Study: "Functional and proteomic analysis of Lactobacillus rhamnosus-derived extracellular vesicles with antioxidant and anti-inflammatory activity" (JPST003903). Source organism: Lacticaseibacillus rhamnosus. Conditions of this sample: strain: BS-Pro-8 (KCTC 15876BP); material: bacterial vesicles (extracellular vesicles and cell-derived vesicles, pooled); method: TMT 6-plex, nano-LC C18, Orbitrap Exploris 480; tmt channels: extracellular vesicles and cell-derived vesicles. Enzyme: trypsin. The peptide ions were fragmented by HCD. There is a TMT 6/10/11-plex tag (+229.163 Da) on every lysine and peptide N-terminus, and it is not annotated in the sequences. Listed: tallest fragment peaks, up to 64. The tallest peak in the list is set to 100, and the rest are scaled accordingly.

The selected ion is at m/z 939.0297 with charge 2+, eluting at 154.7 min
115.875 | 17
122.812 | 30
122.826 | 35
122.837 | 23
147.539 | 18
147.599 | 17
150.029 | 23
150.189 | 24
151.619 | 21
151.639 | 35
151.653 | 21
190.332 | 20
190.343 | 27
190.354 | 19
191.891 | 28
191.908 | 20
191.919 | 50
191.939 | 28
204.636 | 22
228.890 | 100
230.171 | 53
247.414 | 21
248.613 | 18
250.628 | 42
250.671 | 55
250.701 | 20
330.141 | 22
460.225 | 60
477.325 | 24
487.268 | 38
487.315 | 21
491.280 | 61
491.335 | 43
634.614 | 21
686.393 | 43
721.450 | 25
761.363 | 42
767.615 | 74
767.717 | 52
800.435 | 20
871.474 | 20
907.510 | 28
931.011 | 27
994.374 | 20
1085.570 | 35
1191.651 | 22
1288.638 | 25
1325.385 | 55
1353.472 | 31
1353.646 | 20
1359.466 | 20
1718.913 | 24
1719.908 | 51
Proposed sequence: N[+0.9840]DLLNAVDAMLTK
Reliability: 0.95
Modifications: deamidation on N1
Precursor error: +3.6 ppm
Share of listed intensity explained: 18%
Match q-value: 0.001
Measured neutral mass: 1876.045 Da
Annotated peaks:
- tag ion, 230.171
- b2, 460.225
- y2, 477.325
- b4, 686.393
- y4, 721.450
- b5, 800.435
- b6, 871.474
- y6, 907.510
- b8, 1085.570